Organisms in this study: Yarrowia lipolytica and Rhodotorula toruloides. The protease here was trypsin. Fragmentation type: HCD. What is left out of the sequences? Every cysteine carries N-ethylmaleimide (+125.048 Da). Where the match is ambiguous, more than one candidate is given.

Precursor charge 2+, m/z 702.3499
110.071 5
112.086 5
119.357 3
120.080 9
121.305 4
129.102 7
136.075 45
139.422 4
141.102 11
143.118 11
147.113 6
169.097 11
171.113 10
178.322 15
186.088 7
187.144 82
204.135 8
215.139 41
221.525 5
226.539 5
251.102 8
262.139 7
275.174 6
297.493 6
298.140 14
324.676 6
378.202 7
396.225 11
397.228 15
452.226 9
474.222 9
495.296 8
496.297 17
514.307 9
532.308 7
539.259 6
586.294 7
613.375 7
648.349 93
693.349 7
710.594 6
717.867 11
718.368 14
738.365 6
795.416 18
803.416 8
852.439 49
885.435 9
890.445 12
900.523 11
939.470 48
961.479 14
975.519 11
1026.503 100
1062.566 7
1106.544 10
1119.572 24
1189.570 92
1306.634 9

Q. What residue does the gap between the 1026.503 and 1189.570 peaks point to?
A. The gap amounts to 163.067; the matching residue is tyrosine (Y) at residue mass 163.063.

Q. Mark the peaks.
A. immonium R-17 (112.086), immonium F (120.080), immonium Y (136.075), a2 (187.144), b2 (215.139), int YS (251.102), y6(2+) (324.676), b3 (378.202), y4 (452.226), y6 (648.349), precursor-18(2+) (693.349), y7 (795.416), y8 (852.439), y9 (939.470), y10 (1026.503), y11 (1189.570)

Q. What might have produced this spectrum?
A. TLYSSGFPVGGYR, 0.99